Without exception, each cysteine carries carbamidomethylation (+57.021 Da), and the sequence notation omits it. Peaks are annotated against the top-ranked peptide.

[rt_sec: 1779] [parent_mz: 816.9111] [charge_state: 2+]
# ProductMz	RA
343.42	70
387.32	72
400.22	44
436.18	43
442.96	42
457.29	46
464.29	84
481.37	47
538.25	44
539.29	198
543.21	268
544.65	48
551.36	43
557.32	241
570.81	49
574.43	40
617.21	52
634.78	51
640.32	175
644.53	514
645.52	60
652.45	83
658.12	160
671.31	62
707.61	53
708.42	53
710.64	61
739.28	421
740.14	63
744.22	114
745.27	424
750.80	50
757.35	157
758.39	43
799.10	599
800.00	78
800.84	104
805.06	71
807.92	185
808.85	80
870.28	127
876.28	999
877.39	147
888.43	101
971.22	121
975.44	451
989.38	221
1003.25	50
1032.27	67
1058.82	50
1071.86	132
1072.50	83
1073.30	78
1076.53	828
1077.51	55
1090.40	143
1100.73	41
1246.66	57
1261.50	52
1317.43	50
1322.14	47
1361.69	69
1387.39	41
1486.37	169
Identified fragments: 543.21 -> y5, 644.53 -> y6 +T, 745.27 -> y7 +T, 876.28 -> y8 +M, 975.44 -> y9 +V, 1076.53 -> y10 +T, 1246.66 -> y12 +GL, 1361.69 -> y13 +D, 557.32 -> b6, 658.12 -> b7 +T, 757.35 -> b8 +V, 888.43 -> b9 +M, 989.38 -> b10 +T, 1090.40 -> b11 +T, 1387.39 -> b14 +PEA, 640.32 -> b7-H2O, 739.28 -> b8-H2O, 870.28 -> b9-H2O, 971.22 -> b10-H2O, 1072.50 -> b11-H2O, 807.92 -> p-H2O²⁺, 645.52 -> y6 M+1, 740.14 -> b8-H2O M+1, 758.39 -> b8 M+1, 877.39 -> y8 M+1, 1077.51 -> y10 M+1
Possible identities:
- AEADGLTVMTTPEAVK 99%
Monoisotopic mass: 1631.8076 Da
Precursor error: +0.0 ppm
Bond coverage: 9 of 15
Species: Anaerotignum neopropionicum
Order not fixed by the main ion series: A1-A3, G5-L6, P12-A14, V15-K16

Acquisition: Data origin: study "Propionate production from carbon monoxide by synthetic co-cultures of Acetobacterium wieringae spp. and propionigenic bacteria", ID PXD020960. Species in the dataset: Acetobacterium wieringae and Anaerotignum neopropionicum DSM 3847. The sample: strain: Acetobacterium wieringae strain JM + Anaerotignum neopropionicum DSM 3847; material: cell pellet; treatment: carbon monoxide with 20 mM acetate; medium: basal medium with 1 mM formate, 0.1 g/L yeast extract, 20 mM acetate, CO/N2/CO2 (50:30:20) headspace; time: day 15; extract: SDS lysate, in-gel trypsin digest; fraction: gel slice 2. The protease here was trypsin. The measurements used LTQ Orbitrap as the mass spectrometer and CID for fragmentation. Fragment m/z values are accurate only to about 0.5.